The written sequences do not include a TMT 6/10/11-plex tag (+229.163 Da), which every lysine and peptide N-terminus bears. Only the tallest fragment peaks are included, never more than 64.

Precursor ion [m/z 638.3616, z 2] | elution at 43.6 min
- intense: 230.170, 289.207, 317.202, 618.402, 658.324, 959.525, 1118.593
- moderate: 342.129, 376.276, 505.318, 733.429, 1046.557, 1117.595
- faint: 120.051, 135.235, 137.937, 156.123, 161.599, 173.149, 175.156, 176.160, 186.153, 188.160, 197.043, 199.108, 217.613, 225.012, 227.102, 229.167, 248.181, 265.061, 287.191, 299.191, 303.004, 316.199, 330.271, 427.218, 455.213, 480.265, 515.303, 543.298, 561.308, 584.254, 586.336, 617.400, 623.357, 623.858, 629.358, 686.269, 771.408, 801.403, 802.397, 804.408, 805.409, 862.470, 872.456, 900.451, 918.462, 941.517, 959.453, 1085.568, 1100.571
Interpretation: SPEDIEK, probability 0.50; SPEDLEK, probability 0.50
Peak assignments (best match):
tag ion	230.17
b1	317.20
y6	959.53
b4	658.32
a1	289.21
y3	618.40
y1	376.28
y2	505.32
y4	733.43
internal PED	342.13
b6	900.45
y5	862.47
b5	771.41
parent-H2O++	629.36
b3	543.30
a3	515.30
internal PE	227.10
a6	872.46
internal PE-CO	199.11
y6++	480.27
internal PEDIE	584.25
internal PEDI	455.21
y6-H2O	941.52

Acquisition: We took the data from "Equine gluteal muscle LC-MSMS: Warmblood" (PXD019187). Sample organism: Equus caballus. Sample conditions: strain: Warmblood; material: gluteus medius muscle; mixed groups: myofibrillar myopathy and control horses in one TMT10 set; extract: RIPA buffer protein extract, tryptic peptides. Protein cleavage by trypsin. These spectra were measured on Q Exactive HF.